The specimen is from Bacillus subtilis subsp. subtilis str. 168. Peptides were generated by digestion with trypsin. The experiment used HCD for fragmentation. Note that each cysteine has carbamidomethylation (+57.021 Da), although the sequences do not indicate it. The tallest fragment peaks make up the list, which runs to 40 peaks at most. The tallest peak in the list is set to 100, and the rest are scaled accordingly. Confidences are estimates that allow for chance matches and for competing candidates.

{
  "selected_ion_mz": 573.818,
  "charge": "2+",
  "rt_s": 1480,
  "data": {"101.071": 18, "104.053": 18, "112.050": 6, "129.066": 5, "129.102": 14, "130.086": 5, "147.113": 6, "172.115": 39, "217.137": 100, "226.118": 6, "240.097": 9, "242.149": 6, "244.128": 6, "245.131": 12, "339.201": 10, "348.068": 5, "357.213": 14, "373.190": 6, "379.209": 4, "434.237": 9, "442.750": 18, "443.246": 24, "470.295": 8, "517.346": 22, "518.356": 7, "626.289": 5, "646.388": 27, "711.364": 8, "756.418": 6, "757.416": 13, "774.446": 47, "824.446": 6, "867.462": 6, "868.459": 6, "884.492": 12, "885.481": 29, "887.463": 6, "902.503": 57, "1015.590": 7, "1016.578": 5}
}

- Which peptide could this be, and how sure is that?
  MIQQETRLK [confident, 99%]

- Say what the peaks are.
  m/z 101.071: Q immonium
m/z 104.053: M immonium
m/z 129.102: y1-H2O+
m/z 130.086: y1-NH3+
m/z 147.113: y1+
m/z 217.137: a2+
m/z 242.149: internal-IQ
m/z 245.131: b2+
m/z 373.190: b3+
m/z 379.209: y6-NH3++
m/z 442.750: y7-H2O++
m/z 443.246: y7-NH3++
m/z 517.346: y4+
m/z 646.388: y5+
m/z 757.416: y6-NH3+
m/z 774.446: y6+
m/z 884.492: y7-H2O+
m/z 885.481: y7-NH3+
m/z 902.503: y7+
m/z 1015.590: y8+